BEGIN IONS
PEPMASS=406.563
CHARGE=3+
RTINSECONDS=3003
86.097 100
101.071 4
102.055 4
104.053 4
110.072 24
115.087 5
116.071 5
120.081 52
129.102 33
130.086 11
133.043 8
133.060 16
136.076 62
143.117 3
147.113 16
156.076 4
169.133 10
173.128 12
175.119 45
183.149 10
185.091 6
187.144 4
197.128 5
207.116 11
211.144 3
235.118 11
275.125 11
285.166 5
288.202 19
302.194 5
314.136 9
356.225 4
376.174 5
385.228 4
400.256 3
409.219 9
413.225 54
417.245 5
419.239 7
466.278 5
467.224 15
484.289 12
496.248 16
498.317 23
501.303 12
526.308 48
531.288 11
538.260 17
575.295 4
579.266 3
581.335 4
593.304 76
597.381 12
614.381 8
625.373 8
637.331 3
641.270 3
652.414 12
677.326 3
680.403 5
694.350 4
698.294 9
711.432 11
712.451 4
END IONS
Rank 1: RQQLVPSYAR
Estimated probability: 99%
Modifications: none | Molecular formula: C53H88N18O15 | Matched intensity: 55% | Bond coverage: 8 of 9 | Residues whose order the peaks leave open: Y8-A9
Matched peaks:
86.097	immonium L/I
593.304	y5
136.076	immonium Y
413.225	b3
526.308	b4
175.119	y1
498.317	a4
496.248	y4
597.381	a5
207.116	b3 2+
531.288	y9 2+
169.133	int. VP-CO
409.219	y3
625.373	b5
185.091	int. PS
197.128	int. VP
285.166	b2
575.295	y5-H2O
101.071	immonium Q
385.228	a3

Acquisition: enzyme=trypsin. Analysis was carried out on Q Exactive Plus.